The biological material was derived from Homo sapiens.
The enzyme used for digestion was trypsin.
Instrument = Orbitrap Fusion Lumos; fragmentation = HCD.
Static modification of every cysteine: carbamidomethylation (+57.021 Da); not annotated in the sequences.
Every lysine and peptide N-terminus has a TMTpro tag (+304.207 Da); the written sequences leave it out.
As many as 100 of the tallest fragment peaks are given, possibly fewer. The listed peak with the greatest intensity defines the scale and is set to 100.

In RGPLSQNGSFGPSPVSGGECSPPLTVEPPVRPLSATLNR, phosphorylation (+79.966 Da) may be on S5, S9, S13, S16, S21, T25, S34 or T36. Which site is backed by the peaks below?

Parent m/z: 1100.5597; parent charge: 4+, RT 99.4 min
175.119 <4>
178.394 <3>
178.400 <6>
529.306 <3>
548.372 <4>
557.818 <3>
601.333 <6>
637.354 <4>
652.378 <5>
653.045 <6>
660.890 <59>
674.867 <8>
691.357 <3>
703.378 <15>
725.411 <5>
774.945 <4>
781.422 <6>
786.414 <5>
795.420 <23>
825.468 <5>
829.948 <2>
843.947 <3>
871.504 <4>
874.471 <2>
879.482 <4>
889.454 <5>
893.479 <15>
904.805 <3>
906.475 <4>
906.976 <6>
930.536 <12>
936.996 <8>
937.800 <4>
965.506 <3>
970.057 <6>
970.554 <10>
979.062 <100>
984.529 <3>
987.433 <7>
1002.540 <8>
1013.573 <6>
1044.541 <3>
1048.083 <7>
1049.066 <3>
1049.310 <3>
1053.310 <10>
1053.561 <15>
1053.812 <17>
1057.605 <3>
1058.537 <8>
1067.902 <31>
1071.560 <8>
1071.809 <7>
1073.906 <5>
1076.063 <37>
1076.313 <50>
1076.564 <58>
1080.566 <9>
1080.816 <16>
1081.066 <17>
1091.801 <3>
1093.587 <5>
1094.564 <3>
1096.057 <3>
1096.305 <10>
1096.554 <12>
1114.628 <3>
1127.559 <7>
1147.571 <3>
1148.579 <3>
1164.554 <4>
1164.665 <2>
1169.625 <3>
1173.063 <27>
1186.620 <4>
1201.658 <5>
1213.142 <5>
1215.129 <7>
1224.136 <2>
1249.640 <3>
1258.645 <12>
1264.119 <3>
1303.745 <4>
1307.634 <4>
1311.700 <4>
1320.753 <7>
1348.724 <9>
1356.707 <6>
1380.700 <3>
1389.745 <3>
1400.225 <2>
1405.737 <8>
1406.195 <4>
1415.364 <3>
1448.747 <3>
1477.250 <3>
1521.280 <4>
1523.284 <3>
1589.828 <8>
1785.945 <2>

The ions y18+++ at 653.045, y17++ at 930.536 and y18++ at 979.062 fit S21 and not T25. A fit to b16++ at 936.996, b17++ at 965.506 and b19++ at 1058.537 is obtained with S21 and not with S16. b13++ at 795.420, b15++ at 893.479 and b13+ at 1589.828 can be explained by S21 but not by S13. The site of modification is S21; the peptide is RGPLSQNGSFGPSPVSGGECS[+79.9663]PPLTVEPPVRPLSATLNR.

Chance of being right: 99%
Peak assignments: [(979.062, "y18++"), (660.890, "y12++"), (1076.564, "precursor-H3PO4++++ iso2"), (1076.313, "precursor-H3PO4++++ iso1"), (1076.063, "precursor-H3PO4++++"), (1173.063, "b21-H3PO4++"), (795.420, "b13++"), (1053.561, "y19-H2O++"), (703.378, "b11++"), (893.479, "b15++"), (1258.645, "y24-H3PO4++"), (930.536, "y17++"), (1096.554, "precursor-NH3++++ iso1"), (970.554, "y18-NH3++"), (1096.305, "precursor-NH3++++"), (1348.724, "b10+"), (1589.828, "b13+"), (1405.737, "b11+"), (674.867, "b10++"), (1058.537, "b19++"), (936.996, "b16++"), (1215.129, "y23-H3PO4++"), (970.057, "y18-H2O++"), (1356.707, "y26-H3PO4++"), (1013.573, "y19-H3PO4++"), (653.045, "y18+++"), (601.333, "b9++"), (825.468, "y15++"), (1201.658, "b9+"), (652.378, "y12-NH3++"), (725.411, "y13++"), (1093.587, "y20-H3PO4++"), (786.414, "b13-H2O++"), (1303.745, "y12-NH3+"), (637.354, "int. PPLTVE"), (871.504, "y8+"), (774.945, "y14++"), (1186.620, "y22-H3PO4++"), (175.119, "y1+"), (1307.634, "y24++"), (965.506, "b17++"), (1448.747, "y28-H3PO4++"), (1264.119, "y23++"), (1096.057, "precursor-H2O++++"), (557.818, "b8++"), (843.947, "b14++"), (1057.605, "b7+"), (529.306, "b7++"), (1477.250, "y29-H3PO4++"), (1114.628, "b8+"), (1785.945, "b15+"), (1400.225, "y27-H3PO4++")]